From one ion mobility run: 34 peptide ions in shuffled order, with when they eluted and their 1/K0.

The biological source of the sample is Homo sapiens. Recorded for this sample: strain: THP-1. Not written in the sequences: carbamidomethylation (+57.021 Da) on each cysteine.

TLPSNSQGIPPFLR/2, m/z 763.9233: 68.1 min, 1/K0 0.993
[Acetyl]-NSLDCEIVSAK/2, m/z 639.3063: 43.3 min, 1/K0 0.943
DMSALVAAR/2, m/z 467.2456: 39.8 min, 1/K0 0.808
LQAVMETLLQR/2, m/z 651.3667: 68.2 min, 1/K0 0.962
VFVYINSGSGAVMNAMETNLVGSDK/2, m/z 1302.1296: 84.4 min, 1/K0 1.348
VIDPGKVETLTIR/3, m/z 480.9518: 50.7 min, 1/K0 0.803
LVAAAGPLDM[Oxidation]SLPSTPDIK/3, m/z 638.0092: 19.1 min, 1/K0 0.860
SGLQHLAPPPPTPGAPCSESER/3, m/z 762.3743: 39.1 min, 1/K0 0.914
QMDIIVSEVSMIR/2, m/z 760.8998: 78.7 min, 1/K0 1.047
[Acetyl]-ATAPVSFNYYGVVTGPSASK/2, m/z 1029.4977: 74.0 min, 1/K0 1.156
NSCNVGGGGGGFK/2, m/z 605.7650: 9.3 min, 1/K0 0.883
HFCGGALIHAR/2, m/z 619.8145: 15.4 min, 1/K0 0.956
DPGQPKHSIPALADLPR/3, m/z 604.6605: 78.5 min, 1/K0 0.845
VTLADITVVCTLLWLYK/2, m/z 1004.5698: 95.3 min, 1/K0 1.271
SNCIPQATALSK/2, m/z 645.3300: 28.8 min, 1/K0 0.932
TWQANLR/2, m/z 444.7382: 22.6 min, 1/K0 0.807
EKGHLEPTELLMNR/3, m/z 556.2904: 41.9 min, 1/K0 0.803
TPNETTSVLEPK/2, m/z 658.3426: 25.6 min, 1/K0 0.968
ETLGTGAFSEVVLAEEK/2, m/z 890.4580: 74.0 min, 1/K0 1.093
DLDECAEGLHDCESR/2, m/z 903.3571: 27.0 min, 1/K0 1.056
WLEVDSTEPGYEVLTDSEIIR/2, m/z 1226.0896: 85.6 min, 1/K0 1.267
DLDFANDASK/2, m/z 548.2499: 32.7 min, 1/K0 0.852
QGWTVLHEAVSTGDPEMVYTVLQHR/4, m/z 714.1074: 80.7 min, 1/K0 0.957
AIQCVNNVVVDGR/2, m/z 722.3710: 35.1 min, 1/K0 0.981
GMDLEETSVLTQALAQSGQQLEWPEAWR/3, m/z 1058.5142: 92.9 min, 1/K0 1.064
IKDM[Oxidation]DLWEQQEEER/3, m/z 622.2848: 32.6 min, 1/K0 0.844
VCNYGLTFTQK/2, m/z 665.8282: 44.4 min, 1/K0 0.937
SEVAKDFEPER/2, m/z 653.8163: 17.2 min, 1/K0 0.941
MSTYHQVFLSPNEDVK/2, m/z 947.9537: 44.1 min, 1/K0 1.117
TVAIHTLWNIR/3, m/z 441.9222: 58.5 min, 1/K0 0.761
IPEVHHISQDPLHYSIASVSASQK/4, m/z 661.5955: 52.3 min, 1/K0 0.907
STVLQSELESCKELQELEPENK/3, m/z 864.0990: 71.4 min, 1/K0 0.966
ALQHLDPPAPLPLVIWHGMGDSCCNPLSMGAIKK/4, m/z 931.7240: 84.6 min, 1/K0 1.142
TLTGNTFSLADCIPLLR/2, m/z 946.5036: 87.6 min, 1/K0 1.134